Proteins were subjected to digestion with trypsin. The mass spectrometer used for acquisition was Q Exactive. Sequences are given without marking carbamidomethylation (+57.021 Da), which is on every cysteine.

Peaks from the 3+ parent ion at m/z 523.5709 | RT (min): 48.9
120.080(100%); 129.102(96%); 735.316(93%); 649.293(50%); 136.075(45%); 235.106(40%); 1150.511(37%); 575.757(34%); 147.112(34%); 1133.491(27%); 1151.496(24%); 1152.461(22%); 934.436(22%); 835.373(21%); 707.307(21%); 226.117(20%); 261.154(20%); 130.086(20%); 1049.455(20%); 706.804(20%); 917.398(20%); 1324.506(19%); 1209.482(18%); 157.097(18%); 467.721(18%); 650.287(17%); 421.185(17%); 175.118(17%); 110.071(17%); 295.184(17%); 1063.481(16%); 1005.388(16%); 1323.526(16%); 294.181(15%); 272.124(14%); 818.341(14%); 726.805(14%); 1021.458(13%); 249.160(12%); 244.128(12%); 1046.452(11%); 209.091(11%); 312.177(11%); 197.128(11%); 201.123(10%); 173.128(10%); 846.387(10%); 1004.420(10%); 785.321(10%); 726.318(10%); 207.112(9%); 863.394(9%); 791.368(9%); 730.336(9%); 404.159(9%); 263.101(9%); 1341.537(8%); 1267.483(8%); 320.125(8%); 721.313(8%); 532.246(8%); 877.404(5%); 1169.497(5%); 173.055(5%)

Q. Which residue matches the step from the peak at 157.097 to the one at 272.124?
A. Gap 115.027: aspartate (D), residue mass 115.027.

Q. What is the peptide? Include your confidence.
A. VGDFSEVREECNK
Match confidence: 0.99

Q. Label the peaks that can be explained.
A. imm. F = 120.080 | a2 = 129.102 | y1-NH3 = 130.086 | y1 = 147.112 | b2 = 157.097 | internal-GD = 173.055 | internal-FS-CO = 207.112 | internal-FS = 235.106 | a3 = 244.128 | y2 = 261.154 | internal-DF = 263.101 | b3 = 272.124 | internal-GDF = 320.125 | y3-NH3 = 404.159 | y3 = 421.185 | y7(2+) = 467.721 | y8(2+) = 532.246 | y9(2+) = 575.757 | y10(2+) = 649.293 | y11(2+) = 706.804 | y11(2+) 13C = 707.307 | y12-H2O(2+) = 726.318 | y12-NH3(2+) = 726.805 | y12(2+) = 735.316 | y6-NH3 = 818.341 | y6 = 835.373 | y7 = 934.436 | y8-NH3 = 1046.452 | y8 = 1063.481 | y9-NH3 = 1133.491 | y9 = 1150.511

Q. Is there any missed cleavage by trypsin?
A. 1, on the C-terminal side of R8.

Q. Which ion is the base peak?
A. Ion imm. F is the peak at m/z 120.080: the immonium ion of phenylalanine.

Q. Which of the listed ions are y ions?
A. y1, y2, y3, y6, y7, y8, y9, y10, y11 and y12.

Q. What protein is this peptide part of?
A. peptidylprolyl isomerase (MEDL_23279, A0A8S3RIT4), residues 351 to 363.